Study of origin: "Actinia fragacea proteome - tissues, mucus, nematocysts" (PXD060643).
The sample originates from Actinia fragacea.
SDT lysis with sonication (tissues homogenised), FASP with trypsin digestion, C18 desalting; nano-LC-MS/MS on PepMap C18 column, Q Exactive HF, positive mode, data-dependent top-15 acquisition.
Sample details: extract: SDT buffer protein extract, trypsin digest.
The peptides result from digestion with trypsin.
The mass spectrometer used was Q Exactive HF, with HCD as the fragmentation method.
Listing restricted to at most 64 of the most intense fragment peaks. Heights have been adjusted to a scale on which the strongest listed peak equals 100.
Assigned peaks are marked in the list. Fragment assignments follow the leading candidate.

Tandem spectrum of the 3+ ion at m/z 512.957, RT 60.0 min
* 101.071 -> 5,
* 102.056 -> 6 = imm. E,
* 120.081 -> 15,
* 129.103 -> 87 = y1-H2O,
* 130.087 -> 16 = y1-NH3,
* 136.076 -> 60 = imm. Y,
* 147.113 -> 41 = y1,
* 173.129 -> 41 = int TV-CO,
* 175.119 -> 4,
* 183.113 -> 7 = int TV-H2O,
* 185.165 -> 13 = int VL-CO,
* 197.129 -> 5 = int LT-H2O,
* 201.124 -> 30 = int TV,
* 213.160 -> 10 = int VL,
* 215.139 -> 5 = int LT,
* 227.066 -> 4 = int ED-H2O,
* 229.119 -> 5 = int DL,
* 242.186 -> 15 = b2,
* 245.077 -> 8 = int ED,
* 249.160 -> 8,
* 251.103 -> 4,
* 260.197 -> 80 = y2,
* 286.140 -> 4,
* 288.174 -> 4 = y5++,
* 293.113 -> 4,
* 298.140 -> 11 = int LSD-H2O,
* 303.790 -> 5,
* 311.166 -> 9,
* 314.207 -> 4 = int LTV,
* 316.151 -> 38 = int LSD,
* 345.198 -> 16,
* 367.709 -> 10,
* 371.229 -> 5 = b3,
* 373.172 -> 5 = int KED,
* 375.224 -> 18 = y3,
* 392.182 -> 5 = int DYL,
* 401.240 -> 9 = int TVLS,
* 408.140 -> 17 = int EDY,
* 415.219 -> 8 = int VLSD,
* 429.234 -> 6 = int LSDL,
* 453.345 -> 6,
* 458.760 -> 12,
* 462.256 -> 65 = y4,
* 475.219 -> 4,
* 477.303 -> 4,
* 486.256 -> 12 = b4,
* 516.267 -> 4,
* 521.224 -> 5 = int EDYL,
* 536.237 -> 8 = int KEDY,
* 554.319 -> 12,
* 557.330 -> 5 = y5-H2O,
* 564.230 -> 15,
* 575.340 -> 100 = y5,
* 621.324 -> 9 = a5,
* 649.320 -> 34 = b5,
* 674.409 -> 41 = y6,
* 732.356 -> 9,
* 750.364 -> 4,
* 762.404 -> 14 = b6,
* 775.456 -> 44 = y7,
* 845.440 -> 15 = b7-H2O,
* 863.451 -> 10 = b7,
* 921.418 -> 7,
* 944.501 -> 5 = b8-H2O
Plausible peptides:
1) LKEDYLTVLSDLK (confidence 0.99)
Molecular formula: C70H117N15O23 | Calculated mass: 1535.8447 Da | Explained intensity: 85% | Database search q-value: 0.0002 | Protein: Major antigen-like (LOC116302485, A0A6P8ILG1) | Position in protein: 1121-1133 | Measured neutral mass: 1535.849 Da | Order not fixed by the main ion series: L1-K2